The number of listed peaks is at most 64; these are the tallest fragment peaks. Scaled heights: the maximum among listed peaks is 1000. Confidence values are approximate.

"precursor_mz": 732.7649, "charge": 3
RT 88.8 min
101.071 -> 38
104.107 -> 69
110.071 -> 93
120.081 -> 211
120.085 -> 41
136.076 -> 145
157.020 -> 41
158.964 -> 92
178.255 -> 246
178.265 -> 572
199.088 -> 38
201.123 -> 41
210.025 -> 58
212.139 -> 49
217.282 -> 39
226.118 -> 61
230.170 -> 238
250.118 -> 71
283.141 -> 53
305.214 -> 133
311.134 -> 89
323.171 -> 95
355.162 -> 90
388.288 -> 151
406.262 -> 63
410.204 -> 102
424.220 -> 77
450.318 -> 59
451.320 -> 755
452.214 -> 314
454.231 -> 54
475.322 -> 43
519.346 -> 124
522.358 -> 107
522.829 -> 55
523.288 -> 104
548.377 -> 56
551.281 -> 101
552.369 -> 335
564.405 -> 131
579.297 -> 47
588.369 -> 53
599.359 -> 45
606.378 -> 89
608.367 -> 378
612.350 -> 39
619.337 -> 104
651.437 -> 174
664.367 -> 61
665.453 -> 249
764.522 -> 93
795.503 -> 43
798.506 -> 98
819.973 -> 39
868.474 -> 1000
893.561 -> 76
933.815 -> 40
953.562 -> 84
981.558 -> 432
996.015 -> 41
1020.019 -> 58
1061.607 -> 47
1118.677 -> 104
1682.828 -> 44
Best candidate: [TMTpro]-TISFDIPPQEVLTK[TMTpro] (prob. 99%)
Modified residues: a TMTpro tag on the N-terminus and a TMTpro tag on K14; Elemental formula: C89[13C]14H168N18[15N]4O29; Calculated monoisotopic mass: 2195.2699 Da; Precursor error: +1.4 ppm; Bond coverage: 11 of 13; Protein: Stomatin (Stom, P54116); Location: 98-111; Organism: Mus musculus; Order not fixed by the main ion series: F4-D5, P8-Q9
Annotation: 451.32 y1 +K[TMTpro]; 552.37 y2 +T; 665.45 y3 +L; 764.52 y4 +V; 893.56 y5 +E; 1118.68 y7 +PQ; 608.37 y8++ +P; 406.26 b1 +[TMTpro]-T; 519.35 b2 +I; 606.38 b3 +S; 868.47 b5 +FD; 981.56 b6 +I; 599.36 y8-H2O++; 588.37 b3-H2O; 953.56 a6; 201.12 int(IS); 226.12 int(PQ); 323.17 int(PPQ); 355.16 int(PQE); 452.21 int(PPQE); 454.23 int(PQEV); 551.28 int(PPQEV); 664.37 int(PPQEVL); 101.07 imm Q; 120.08 imm F; 305.21 tag ion

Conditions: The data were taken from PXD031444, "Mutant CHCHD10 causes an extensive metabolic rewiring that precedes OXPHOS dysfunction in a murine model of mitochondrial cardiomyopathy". Sampled organism(s): Mus musculus. Conditions of this sample: material: heart. Enzyme: trypsin. Peptides were fragmented with HCD and the spectra were recorded on Orbitrap Fusion Lumos.